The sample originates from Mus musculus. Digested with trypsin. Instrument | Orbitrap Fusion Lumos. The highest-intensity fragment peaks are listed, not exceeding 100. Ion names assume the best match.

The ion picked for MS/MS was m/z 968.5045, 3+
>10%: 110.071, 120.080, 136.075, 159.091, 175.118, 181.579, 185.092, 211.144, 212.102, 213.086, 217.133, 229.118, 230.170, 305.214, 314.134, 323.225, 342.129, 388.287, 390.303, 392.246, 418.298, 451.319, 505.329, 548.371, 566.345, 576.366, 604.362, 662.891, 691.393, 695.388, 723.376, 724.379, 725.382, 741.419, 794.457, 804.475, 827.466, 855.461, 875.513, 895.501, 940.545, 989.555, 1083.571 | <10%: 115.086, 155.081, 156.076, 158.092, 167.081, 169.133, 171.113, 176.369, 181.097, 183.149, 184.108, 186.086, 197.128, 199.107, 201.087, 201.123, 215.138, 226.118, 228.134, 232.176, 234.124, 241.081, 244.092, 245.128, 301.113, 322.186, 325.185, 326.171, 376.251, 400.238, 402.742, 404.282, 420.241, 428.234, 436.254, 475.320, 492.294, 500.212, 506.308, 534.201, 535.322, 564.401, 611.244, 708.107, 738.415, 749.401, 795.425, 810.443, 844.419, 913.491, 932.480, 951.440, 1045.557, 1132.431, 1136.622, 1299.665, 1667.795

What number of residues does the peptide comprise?
Peptide length = 20 residues.

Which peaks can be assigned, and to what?
451.319 -> y1+ | 566.345 -> y2+ | 695.388 -> y3+ | 794.457 -> y4+ | 895.501 -> y5+ | 392.246 -> b1+ | 505.329 -> b2+ | 576.366 -> b3+ | 691.393 -> b4+ | 804.475 -> b5+ | 875.513 -> b6+ | 989.555 -> b7+ | 1136.622 -> b8+ | 548.371 -> a3+ | 342.129 -> int(PDE) | 120.080 -> imm. F | 159.091 -> imm. W | 305.214 -> intact tag

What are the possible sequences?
{"[+304.2071]-SLADLANFTPFPDEWTVEDK[+304.2071]": "99%"}